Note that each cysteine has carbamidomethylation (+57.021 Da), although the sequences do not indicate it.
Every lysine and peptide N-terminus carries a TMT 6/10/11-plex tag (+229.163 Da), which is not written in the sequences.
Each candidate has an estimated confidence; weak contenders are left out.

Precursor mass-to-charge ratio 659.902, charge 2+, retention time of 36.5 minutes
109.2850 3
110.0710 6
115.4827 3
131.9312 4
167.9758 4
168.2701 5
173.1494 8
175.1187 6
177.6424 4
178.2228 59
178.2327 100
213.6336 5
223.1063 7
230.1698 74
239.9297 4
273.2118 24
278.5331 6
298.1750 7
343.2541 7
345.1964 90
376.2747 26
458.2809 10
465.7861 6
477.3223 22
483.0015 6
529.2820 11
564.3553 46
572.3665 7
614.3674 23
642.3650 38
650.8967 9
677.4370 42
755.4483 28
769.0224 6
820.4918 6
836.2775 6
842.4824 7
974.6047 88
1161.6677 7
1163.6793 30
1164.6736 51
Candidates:
1. DPSLLSTK	moderate, 75%
2. DPSIISTK	very low, 20%
I/L variants: identical fragment masses.
Neutral mass: 1317.789 Da
Fragment matches, taking the likeliest candidate: 376.27 y_1; 477.32 y_2; 564.36 y_3; 677.44 y_4; 974.60 y_7; 345.20 b_1; 529.28 b_3; 642.37 b_4; 755.45 b_5; 842.48 b_6; 614.37 a_4; 650.90 prec-H2O^2; 298.18 int PSL; 230.17 tag ion

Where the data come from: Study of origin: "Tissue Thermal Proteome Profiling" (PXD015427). Species sampled: Rattus norvegicus. The protease here was trypsin. Tandem mass spectra were obtained on Q Exactive by means of HCD fragmentation.